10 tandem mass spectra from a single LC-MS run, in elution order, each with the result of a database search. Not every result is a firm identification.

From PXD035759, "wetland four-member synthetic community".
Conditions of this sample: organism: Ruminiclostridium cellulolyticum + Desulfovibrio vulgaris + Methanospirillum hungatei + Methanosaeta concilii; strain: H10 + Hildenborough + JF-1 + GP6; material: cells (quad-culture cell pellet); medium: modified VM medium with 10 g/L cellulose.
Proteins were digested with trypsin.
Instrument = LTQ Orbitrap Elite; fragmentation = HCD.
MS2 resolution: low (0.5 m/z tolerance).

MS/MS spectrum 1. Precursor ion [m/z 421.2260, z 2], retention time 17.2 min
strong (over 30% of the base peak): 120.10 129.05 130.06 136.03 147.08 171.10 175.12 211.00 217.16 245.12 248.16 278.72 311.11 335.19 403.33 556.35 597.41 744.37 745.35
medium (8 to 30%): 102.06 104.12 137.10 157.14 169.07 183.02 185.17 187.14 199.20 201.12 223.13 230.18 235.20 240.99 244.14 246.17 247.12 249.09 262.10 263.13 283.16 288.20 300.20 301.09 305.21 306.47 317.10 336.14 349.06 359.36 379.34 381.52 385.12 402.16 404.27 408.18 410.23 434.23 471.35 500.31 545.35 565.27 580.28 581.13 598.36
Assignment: not identified

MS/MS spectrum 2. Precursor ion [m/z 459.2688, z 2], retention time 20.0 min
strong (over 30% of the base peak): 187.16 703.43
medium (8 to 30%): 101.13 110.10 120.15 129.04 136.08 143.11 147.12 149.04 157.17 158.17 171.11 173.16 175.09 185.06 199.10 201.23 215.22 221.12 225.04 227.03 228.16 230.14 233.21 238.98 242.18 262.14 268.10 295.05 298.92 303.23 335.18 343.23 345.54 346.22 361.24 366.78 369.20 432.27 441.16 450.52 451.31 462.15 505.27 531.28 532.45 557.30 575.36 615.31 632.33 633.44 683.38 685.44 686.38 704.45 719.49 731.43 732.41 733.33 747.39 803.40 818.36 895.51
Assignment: TLQITVDK
How sure: fairly confident
PTMs: none
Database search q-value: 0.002
Protein match: Extracellular solute-binding protein family 5 (Ccel_1768, B8I2X6)
Annotated peaks: 147.12 = y1; 187.16 = a2; 215.22 = b2; 262.14 = y2; 343.23 = b3; 361.24 = y3; 450.52 = precursor-H2O^2; 462.15 = y4; 557.30 = b5; 575.36 = y5; 685.44 = y6-H2O; 686.38 = y6-NH3; 703.43 = y6; 704.45 = y6 M+1

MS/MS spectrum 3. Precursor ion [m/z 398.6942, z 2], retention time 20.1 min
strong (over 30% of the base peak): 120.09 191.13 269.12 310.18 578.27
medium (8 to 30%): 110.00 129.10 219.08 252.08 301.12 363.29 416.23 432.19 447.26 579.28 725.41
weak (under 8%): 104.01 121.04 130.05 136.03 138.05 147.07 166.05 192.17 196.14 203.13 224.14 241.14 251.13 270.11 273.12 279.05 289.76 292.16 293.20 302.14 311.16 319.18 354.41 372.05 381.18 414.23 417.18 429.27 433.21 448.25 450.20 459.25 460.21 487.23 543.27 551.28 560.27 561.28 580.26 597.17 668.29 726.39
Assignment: unidentified

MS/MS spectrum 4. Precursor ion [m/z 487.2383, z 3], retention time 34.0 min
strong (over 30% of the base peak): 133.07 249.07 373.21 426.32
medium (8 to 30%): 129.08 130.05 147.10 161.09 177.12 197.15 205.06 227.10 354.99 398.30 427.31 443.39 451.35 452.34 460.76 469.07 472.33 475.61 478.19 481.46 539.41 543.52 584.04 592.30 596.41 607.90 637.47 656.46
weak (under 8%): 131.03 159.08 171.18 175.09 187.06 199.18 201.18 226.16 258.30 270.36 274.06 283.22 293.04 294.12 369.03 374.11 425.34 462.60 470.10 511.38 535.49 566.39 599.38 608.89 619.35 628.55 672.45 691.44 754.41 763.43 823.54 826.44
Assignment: none found

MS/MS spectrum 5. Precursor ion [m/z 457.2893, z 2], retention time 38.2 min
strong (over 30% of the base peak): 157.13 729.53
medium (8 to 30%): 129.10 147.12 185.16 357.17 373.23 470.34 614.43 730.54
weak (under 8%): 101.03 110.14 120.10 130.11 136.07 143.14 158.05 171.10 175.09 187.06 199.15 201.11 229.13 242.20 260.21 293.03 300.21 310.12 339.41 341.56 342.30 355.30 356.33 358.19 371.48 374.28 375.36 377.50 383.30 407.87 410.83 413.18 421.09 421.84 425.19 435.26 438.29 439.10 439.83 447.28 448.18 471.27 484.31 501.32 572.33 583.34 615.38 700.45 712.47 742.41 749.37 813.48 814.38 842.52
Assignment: AITSPAILK
How sure: fairly confident
PTMs: none
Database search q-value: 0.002
Protein match: Orotate phosphoribosyltransferase (pyrE, Q2FPQ2)
Annotated peaks: 129.10 = y1-H2O; 147.12 = y1; 157.13 = a2; 185.16 = b2; 242.20 = y2-H2O; 260.21 = y2; 373.23 = b4 or y3; 470.34 = b5; 471.27 = b5 M+1; 712.47 = y7-NH3; 729.53 = y7; 730.54 = y7 M+1; 749.37 = b8-H2O; 842.52 = y8

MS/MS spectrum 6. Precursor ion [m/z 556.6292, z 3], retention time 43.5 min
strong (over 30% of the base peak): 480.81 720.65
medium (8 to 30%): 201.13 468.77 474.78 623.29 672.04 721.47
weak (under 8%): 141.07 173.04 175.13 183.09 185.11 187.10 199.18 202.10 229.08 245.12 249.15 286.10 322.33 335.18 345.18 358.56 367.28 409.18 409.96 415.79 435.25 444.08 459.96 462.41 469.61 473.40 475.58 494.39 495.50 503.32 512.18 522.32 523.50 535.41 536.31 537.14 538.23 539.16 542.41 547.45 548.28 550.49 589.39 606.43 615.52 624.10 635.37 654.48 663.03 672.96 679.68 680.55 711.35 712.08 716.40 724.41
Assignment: DLPIRYGETSTLFR
How sure: confident
PTMs: none
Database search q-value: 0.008
Protein match: Threonine--tRNA ligase (thrS, B8I1C9)
Annotated peaks: 175.13 = y1; 201.13 = a2; 229.08 = b2; 435.25 = y3; 474.78 = y12-H2O^3; 480.81 = y12^3; 536.31 = y4; 623.29 = y5; 624.10 = y5 M+1; 672.04 = y11^2; 720.65 = y12^2; 724.41 = y6

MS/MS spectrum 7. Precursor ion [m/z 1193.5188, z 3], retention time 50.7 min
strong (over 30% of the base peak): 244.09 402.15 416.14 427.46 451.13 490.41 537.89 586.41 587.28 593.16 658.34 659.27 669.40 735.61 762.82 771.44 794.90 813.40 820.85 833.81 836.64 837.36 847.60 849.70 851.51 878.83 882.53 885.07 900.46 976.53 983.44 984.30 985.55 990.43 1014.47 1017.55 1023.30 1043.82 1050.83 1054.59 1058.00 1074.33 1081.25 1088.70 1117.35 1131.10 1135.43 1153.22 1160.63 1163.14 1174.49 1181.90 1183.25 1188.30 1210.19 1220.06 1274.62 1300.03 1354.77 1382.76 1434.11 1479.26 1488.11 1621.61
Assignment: no reliable match

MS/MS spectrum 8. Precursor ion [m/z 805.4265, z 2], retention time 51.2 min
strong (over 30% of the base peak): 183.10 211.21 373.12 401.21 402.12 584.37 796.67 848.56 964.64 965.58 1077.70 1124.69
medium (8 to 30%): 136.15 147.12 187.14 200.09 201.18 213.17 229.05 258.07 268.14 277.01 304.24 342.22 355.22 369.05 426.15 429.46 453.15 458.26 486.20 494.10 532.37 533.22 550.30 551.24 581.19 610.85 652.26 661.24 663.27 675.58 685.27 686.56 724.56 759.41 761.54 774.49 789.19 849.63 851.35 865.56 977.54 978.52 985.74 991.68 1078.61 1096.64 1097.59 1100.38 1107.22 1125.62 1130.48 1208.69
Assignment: SGIDIFEYTPLQVK
How sure: confident
PTMs: none
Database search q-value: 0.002
Protein match: Crossover junction endodeoxyribonuclease RuvC (ruvC, B8I1A2)
Annotated peaks: 136.15 = Y immonium; 147.12 = y1; 258.07 = b3; 355.22 = b4-H2O; 373.12 = b4; 458.26 = a5; 486.20 = b5; 584.37 = y5; 685.27 = y6; 796.67 = precursor-H2O^2; 848.56 = y7; 849.63 = y7 M+1; 977.54 = y8; 978.52 = y8 M+1; 1124.69 = y9; 1125.62 = y9 M+1

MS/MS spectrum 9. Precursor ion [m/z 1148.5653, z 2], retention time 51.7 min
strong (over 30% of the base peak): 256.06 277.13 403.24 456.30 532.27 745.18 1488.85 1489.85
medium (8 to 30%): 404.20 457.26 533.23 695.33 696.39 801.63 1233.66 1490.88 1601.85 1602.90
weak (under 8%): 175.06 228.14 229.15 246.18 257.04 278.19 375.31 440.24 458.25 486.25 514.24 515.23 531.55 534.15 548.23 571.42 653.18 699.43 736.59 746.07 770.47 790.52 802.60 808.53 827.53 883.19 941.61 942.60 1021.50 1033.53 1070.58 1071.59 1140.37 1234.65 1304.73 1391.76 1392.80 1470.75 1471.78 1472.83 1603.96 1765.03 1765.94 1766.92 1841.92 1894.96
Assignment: no peptide assigned

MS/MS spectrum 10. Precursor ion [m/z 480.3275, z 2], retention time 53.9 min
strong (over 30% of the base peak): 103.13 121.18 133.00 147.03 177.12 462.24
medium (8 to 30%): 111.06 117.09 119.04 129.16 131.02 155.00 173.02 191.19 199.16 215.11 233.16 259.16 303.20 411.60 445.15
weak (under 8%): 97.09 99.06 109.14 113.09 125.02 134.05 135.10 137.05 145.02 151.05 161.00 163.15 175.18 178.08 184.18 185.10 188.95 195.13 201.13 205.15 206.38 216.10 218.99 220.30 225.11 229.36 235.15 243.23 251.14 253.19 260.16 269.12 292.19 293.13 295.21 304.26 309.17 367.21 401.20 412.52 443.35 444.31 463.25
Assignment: unidentified